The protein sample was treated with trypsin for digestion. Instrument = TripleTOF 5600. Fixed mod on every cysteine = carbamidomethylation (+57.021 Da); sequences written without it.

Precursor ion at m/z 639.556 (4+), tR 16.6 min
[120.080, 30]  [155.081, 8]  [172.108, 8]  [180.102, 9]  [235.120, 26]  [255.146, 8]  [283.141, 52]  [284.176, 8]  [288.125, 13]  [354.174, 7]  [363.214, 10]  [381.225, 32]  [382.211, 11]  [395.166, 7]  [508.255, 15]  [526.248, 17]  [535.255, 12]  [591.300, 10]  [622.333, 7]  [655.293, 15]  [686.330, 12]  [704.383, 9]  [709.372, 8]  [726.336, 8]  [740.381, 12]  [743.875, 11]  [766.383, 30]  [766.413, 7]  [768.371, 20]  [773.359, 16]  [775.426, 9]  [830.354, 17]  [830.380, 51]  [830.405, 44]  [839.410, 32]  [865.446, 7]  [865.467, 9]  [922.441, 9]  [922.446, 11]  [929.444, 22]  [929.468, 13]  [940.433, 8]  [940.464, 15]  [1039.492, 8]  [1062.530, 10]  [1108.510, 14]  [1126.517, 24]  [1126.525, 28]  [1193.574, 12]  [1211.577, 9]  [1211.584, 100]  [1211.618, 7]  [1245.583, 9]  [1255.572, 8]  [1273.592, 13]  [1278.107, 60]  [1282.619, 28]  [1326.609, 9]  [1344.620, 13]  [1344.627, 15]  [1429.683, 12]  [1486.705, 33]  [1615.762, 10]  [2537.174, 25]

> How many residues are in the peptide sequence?
Residue count: 25.

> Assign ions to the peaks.
imm(F)	120.08
internal PG	155.08
internal PH	235.12
internal PGQ	283.14
y2	284.18
internal TEG	288.13
internal APGQ	354.17
y3-H2O	363.21
y3	381.23
internal PGQV	382.21
internal AGHE	395.17
b5	526.25
b10 2+	535.26
y6-CH4SO	622.33
b6	655.29
y6	686.33
b7-CH4SO	704.38
y7-CH4SO	709.37
a7	740.38
y15 2+	743.88
y8-CH4SO	766.38
b7	768.37
y7	773.36
y8	830.38
b8	839.41
y9-CH4SO	865.45
b9-H2O	922.45
y9	929.44
b9	940.46
y10-H2O	1039.49
b11-CH4SO	1062.53
b11-H2O	1108.51
b11	1126.52
y12-H2O	1193.57
y12	1211.58
a12	1245.58
b12-H2O	1255.57
b12	1273.59
precursor 2+	1278.11
y13	1282.62
b13-H2O	1326.61
b13	1344.63
y14	1429.68
y15	1486.71
y16	1615.76

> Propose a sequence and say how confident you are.
LM[Oxidation]AGHELATEGFAPGQVGSSAM[Oxidation]PHK, 0.99

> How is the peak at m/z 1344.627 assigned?
m/z 1344.627 represents b13, namely the first 13 residues (LMAGHELATEGFA), charge 1+.

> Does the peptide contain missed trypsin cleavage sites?
No.

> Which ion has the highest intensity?
The peak at m/z 1211.584 belongs to y12, i.e. the last 12 residues (PGQVGSSAMPHK), charge 1+.